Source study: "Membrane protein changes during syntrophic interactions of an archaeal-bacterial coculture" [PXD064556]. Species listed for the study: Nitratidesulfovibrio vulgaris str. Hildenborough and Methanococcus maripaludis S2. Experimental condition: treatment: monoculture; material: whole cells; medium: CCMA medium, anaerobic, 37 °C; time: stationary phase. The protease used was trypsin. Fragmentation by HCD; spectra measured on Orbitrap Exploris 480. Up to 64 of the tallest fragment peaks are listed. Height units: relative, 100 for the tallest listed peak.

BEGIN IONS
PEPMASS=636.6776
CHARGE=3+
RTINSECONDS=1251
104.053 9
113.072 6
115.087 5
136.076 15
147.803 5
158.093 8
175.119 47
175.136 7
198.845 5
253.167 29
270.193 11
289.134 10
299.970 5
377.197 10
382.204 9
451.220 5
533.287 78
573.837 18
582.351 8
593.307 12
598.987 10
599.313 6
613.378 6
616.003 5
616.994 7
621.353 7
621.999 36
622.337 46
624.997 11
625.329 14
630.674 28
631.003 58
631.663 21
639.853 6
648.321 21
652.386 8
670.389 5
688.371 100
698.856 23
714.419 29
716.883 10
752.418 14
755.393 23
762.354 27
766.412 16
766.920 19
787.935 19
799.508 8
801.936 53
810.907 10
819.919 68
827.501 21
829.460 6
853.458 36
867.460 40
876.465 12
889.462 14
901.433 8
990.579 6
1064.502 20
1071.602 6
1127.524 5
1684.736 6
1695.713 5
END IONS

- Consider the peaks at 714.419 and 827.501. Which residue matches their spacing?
  The residue matching the gap of 113.082 is leucine or isoleucine (L/I), residue mass 113.084.

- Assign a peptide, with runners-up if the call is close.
  LREITTIYRNDGVAMR
Match probability: 0.99
Could also be: none in contention

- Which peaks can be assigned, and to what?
  b11^2+ 688.371 | y5 533.287 | y14^2+ 819.919 | prec-NH3^3+ 631.003 | b14^2+ 801.936 | y1 175.119 | b10-NH3^2+ 622.337 | b15^2+ 867.460 | b2-NH3 253.167 | b6 714.419 | prec-H2O^3+ 630.674 | y7 762.354 | y13^2+ 755.393 | y12^2+ 698.856 | b7 827.501 | y6 648.321 | y9-NH3 1064.502 | b13^2+ 13C 766.920 | b9^2+ 573.837 | b13^2+ 766.412 | Imm-Y 136.076 | y15-NH3^2+ 889.462 | b2 270.193 | b12^2+ 716.883 | y3 377.197 | y2-NH3 289.134 | y15^3+ 598.987 | y14-H2O^2+ 810.907 | Imm-M 104.053 | b3-NH3 382.204 | y8-NH3 901.433 | a7 799.508 | y1-NH3 158.093 | y8-NH3^2+ 451.220